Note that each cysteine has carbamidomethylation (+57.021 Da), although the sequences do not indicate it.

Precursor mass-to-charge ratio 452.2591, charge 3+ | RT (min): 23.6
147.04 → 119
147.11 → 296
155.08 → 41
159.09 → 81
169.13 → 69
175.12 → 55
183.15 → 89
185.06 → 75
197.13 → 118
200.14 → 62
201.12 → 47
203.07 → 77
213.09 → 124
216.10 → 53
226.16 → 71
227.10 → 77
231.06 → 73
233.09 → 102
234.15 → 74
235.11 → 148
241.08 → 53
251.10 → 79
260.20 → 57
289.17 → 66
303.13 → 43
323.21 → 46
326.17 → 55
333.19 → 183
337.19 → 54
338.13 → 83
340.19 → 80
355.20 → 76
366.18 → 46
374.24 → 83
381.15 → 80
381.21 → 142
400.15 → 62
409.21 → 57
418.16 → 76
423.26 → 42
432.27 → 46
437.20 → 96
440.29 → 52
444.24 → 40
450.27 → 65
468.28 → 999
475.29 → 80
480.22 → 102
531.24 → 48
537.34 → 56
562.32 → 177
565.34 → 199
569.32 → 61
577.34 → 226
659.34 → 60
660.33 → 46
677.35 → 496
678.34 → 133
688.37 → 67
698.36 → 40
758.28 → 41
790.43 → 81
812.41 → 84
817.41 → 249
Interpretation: KPEIPIDSTNIK
Probability correct: 99%
Calculated mass: 1353.7504 Da
Matched intensity: 51%
Bonds covered: 10 of 11
Order not fixed by the main ion series: K1-P2
Peak identities: 468.28: b_4, 677.35: y_6, 147.11: y_1, 565.34: b_5, 562.32: y_5, 374.24: y_3, 790.43: y_7, 475.29: y_4, 340.19: int PEI, 227.10: int PE, 203.07: int DS, 418.16: int DSTN, 355.20: b_3, 185.06: int DS-H2O, 226.16: b_2, 450.27: b_4-H2O, 659.34: y_6-H2O, 260.20: y_2, 537.34: a_5, 326.17: int PID, 337.19: b_3-H2O, 216.10: int TN, 440.29: a_4, 303.13: int STN, 444.24: y_8 2+

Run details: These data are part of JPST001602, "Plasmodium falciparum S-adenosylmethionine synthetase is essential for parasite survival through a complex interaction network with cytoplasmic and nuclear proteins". Sample conditions: organism: Plasmodium falciparum; strain: NF54; extract: streptavidin pull-down of biotinylated proteins; method: nanoLC-MS/MS Orbitrap Exploris 480 DDA positive mode. The protein sample was treated with trypsin for digestion. Acquired with HCD fragmentation.